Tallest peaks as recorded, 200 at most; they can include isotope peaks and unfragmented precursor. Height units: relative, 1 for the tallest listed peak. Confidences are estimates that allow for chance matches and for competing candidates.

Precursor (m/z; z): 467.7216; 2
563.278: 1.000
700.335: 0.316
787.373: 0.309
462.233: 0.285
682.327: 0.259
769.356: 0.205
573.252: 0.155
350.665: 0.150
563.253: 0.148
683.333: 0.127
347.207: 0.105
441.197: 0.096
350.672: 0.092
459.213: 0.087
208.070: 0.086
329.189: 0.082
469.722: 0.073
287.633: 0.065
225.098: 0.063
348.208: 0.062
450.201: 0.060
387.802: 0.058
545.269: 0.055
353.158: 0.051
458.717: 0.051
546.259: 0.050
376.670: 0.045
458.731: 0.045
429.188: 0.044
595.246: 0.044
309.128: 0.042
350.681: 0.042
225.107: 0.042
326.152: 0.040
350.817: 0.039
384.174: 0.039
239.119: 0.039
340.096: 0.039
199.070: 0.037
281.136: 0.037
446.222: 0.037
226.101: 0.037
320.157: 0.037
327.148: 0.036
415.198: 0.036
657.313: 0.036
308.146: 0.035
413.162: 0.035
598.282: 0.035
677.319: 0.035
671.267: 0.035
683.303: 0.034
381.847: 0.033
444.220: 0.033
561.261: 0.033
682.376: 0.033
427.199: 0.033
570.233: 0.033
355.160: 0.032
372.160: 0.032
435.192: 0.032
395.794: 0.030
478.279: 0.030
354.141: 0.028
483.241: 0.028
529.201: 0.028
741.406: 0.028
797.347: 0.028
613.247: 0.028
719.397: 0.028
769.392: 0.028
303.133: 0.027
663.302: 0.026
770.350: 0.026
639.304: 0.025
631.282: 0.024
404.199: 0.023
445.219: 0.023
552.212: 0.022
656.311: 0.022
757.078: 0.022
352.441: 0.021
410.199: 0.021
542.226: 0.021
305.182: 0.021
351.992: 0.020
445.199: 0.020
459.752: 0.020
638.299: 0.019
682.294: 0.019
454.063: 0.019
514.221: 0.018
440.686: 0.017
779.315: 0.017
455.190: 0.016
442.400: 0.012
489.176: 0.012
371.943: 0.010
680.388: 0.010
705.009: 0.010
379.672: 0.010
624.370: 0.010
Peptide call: FSHTDTAR
Confidence in the match: 99%
Mass error: -1.9 ppm; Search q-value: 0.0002; Measured neutral mass: 933.429 Da; Residues whose order the peaks leave open: T6-R8
Peaks accounted for:
* 225.098 = internal SH
* 329.189 = y3-H2O
* 347.207 = y3
* 350.672 = y6^2+
* 354.141 = internal HTD
* 372.160 = b3
* 444.220 = y4-H2O
* 445.199 = y4-NH3
* 455.190 = internal HTDT
* 458.717 = p-H2O^2+
* 459.213 = p-NH3^2+
* 462.233 = y4
* 545.269 = y5-H2O
* 546.259 = y5-NH3
* 563.278 = y5
* 570.233 = b5-H2O
* 671.267 = b6-H2O
* 682.327 = y6-H2O
* 683.303 = y6-NH3
* 683.333 = y6-H2O isotope
* 700.335 = y6
* 769.356 = y7-H2O
* 787.373 = y7

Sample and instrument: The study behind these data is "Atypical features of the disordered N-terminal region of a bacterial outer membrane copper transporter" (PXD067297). The sample analysed here came from Caulobacter vibrioides NA1000. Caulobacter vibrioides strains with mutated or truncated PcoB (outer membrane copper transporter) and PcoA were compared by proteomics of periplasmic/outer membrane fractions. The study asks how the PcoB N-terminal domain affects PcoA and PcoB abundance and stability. Recorded for this sample: strain: NA1000; medium: PYE. Digestion of the proteins employed trypsin. Data were collected on timsTOF Pro.